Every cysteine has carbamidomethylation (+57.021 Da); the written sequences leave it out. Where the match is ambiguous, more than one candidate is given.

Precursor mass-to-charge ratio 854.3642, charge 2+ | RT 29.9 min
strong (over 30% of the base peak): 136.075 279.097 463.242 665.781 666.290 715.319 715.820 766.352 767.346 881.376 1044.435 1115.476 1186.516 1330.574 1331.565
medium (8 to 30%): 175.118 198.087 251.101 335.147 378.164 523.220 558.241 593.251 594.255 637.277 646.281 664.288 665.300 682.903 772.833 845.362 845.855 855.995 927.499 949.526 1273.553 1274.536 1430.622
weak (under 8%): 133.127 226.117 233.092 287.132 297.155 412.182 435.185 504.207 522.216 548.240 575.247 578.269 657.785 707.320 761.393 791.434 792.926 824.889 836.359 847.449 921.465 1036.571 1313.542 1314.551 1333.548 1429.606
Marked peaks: 175.12 (y1 +R); 335.15 (y2 +C); 463.24 (y3 +K); 578.27 (y4 +D); 665.30 (y5 +S); 766.35 (y6 +T); 881.38 (y7 +D); 1044.44 (y8 +Y); 1115.48 (y9 +A); 558.24 (y9++); 1186.52 (y10 +A); 1273.55 (y11 +S); 637.28 (y11++); 1330.57 (y12 +G); 665.78 (y12++); 715.32 (y13++ +V); 772.83 (y14++ +D); 279.10 (b2 +YD); 378.16 (b3 +V); 435.19 (b4 +G); 522.22 (b5 +S); 593.25 (b6 +A); 664.29 (b7 +A); 1313.54 (y12-NH3); 504.21 (b5-H2O); 575.25 (b6-H2O); 646.28 (b7-H2O); 251.10 (a2); 845.36 (parent-H2O++); 845.86 (parent-NH3++); 287.13 (int(GSAA)); 136.08 (immonium Y); 715.82 (y13++ 13C); 1314.55 (y12-NH3 13C)
Match: YDVGSAAYDTSDKCR
Confidence: 0.99
Elemental formula: C70H106N20O28S | Calculated monoisotopic mass: 1706.7206 Da | Error: -4.0 ppm | Bond coverage: 14 of 14 | Neutral mass: 1706.714 Da | Order taken from the database: none

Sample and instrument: Biological source: Homo sapiens. Proteins were digested with trypsin. Tandem mass spectra were obtained by HCD.